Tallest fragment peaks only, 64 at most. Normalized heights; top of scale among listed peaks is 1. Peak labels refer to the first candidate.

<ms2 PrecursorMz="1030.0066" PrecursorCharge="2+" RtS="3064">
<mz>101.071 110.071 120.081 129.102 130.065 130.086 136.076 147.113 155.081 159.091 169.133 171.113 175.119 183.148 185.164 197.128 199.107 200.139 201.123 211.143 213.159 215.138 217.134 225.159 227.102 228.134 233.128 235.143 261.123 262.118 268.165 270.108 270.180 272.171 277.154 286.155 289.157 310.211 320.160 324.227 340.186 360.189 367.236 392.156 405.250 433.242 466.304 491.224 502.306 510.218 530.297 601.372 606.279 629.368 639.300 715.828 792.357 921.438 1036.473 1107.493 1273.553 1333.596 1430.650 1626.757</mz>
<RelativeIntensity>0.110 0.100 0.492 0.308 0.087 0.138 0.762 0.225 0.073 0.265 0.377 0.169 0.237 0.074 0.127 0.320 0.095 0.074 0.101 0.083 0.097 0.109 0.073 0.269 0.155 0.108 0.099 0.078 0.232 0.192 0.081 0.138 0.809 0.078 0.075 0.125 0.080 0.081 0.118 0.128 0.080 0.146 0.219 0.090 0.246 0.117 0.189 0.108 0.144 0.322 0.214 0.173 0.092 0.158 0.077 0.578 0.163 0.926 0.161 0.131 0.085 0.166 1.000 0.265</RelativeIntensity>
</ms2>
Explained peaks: y1 = 175.119, y2 = 289.157, y4 = 606.279, y6 = 921.438, y7 = 1036.473, y8 = 1107.493, y10 = 1333.596, y11 = 1430.650, y11 2+ = 715.828, y13 = 1626.757, b2 = 171.113, b3 = 270.180, b4 = 433.242, b5 = 530.297, b6 = 629.368, a4 = 405.250, a6 = 601.372, int PV-CO = 169.133, int PV = 197.128, int PE-CO = 199.107, int PE = 227.102, int YP-CO = 233.128, int YP = 261.123, int GVY = 320.160, int VYP = 360.189, int PPEAN[+0.9840] = 510.218, imm(Y) = 136.076, imm(W) = 159.091
Sequences that fit:
1. LGVYPVPPEAN[+0.9840]IW[+15.9949]WMNR - 85%
2. LGVYPVPPEAN[+0.9840]IWWM[+15.9949]NR - 10%
The peaks do not settle the modification site.
Modifications: deamidation on N11 and oxidation on W13
Formula: C97H139N23O25S
Share of listed intensity explained: 64%
Order taken from the database: L1-G2, P8-E9, I12-W13, W14-M15

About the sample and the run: In terms of species, the sample is from Prorocentrum donghaiense. Sample conditions: material: cells (field phytoplankton); setting: coastal sea, dinoflagellate bloom area; extract: tryptic peptides, high-pH reversed-phase fraction. For digestion, trypsin was used. The mass spectrometer used was Q Exactive HF, with HCD as the fragmentation method.